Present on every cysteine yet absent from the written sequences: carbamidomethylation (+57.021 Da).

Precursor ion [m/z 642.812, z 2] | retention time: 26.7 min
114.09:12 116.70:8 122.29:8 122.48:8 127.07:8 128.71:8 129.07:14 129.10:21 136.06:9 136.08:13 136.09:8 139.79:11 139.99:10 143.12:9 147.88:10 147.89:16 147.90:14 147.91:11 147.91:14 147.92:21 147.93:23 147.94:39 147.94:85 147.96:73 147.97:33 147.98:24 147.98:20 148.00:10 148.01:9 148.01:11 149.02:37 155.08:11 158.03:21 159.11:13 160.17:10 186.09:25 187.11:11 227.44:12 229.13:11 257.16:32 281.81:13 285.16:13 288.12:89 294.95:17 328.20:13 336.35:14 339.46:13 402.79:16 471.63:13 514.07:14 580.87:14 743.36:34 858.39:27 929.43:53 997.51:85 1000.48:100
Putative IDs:
* GGAVAADGRIEPGD | good
Mods: none
Chemical formula: C52H85N17O21
Intensity explained: 36%
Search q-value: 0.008
Order not fixed by the main ion series: G1-A3, G8-E11, P12-D14
Annotated peaks: b3 186.09; a4 257.16; b4 285.16; y3 288.12; y7 743.36; y8 858.39; y9 929.43; b11 997.51; y10 1000.48

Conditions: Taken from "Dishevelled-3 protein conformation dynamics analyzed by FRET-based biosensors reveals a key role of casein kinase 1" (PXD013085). Source organism: Homo sapiens. Recorded for this sample: strain: HEK293; material: immunoprecipitated FLAG-DVL3 gel band from cells; genotype: FLAG-DVL3 overexpression; extract: TiO2 phosphopeptide enrichment; method: nanoLC-MS/MS DDA HCD, 65 min gradient. The enzyme used for digestion was trypsin. MS2 fragmentation method: HCD.